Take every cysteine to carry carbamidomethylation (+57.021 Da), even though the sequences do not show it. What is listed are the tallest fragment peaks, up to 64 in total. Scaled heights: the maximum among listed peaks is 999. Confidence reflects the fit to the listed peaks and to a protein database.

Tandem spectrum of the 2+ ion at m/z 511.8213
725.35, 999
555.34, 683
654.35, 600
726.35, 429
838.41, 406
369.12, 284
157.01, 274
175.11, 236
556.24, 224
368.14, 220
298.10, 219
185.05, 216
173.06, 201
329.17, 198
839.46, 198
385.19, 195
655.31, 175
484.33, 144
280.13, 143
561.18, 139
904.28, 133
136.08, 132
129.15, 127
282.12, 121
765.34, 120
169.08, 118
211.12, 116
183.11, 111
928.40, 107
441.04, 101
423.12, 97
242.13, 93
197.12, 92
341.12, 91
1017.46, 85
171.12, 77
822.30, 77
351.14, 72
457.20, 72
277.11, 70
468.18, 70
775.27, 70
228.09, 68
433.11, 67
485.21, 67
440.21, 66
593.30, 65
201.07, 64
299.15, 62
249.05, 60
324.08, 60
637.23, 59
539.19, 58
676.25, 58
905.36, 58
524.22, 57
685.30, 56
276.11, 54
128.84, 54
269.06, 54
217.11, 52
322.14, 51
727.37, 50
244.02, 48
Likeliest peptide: SPLAVAVPIR (very strong)
Monoisotopic mass: 1021.6284 Da
Mass error: -0.4 ppm
Source protein: SSS sodium solute transporter superfamily (Tery_3406, Q10Z17)
Position in protein: 546-555
Species: Trichodesmium erythraeum
Measured neutral mass: 1021.628 Da
Fragment annotation:
m/z 157.01: a_2 or y_1-18
m/z 175.11: y_1
m/z 185.05: b_2
m/z 280.13: b_3-18
m/z 298.10: b_3
m/z 341.12: a_4
m/z 351.14: b_4-18
m/z 368.14: y_3-17
m/z 369.12: b_4
m/z 385.19: y_3
m/z 440.21: a_5
m/z 468.18: b_5
m/z 484.33: y_4
m/z 539.19: b_6
m/z 555.34: y_5
m/z 556.24: y_5+i
m/z 654.35: y_6
m/z 655.31: y_6+i
m/z 725.35: y_7
m/z 726.35: y_7+i
m/z 838.41: y_8
m/z 839.46: y_8+i

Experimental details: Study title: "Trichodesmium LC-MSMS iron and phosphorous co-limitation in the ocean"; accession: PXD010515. Sample organism: Trichodesmium erythraeum IMS101. Conditions of this sample: strain: IMS101. Digestion enzyme: trypsin. Instrument used: Orbitrap Fusion. Fragments were measured at unit resolution, so match them within 0.5 m/z.